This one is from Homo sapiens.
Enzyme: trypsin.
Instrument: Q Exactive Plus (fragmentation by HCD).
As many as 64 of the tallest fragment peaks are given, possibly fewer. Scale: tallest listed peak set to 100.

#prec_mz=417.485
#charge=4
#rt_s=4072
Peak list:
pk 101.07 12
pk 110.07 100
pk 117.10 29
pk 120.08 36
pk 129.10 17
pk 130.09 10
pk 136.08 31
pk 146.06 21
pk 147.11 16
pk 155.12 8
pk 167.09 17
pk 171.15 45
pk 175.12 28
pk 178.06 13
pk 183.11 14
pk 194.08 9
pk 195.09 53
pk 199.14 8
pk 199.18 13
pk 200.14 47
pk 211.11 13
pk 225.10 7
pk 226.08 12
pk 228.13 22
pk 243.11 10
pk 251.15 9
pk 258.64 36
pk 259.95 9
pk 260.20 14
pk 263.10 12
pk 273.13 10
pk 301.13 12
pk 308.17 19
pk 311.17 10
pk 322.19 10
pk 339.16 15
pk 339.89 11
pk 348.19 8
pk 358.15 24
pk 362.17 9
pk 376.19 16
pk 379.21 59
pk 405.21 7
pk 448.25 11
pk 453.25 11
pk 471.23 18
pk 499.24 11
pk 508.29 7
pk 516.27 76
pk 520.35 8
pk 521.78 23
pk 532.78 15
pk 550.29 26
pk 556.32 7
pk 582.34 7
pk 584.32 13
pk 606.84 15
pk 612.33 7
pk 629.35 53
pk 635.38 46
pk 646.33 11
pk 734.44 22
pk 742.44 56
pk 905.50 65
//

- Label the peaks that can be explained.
  Imm-Q 101.07, Imm-H 110.07, Imm-F 120.08, Imm-Y 136.08, GH-28 internal 167.09, y1 175.12, GH internal 195.09, a2 200.14, b2-17 211.11, b2 228.13, QN internal 243.11, IH internal 251.15, y4^2 258.64, HY-28 internal 273.13, HY internal 301.13, LGH internal 308.17, y2 322.19, y8^3 348.19, GHY internal 358.15, y3 379.21, y7^2 453.25, LGHY internal 471.23, y4-17 499.24, y4 516.27, y8^2 521.78, y9^2 550.29, y10^2 606.84, y5-17 612.33, y5 629.35, y6 742.44, y7 905.50

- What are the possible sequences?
  VQNLLGHYLIHGFR - confident, 99%

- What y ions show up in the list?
  y1, y2, y3, y4, y5, y6, y7, y8, y9 and y10.

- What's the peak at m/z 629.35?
  The signal at m/z 629.35 is annotated y5: the last 5 residues (IHGFR), charge 1+.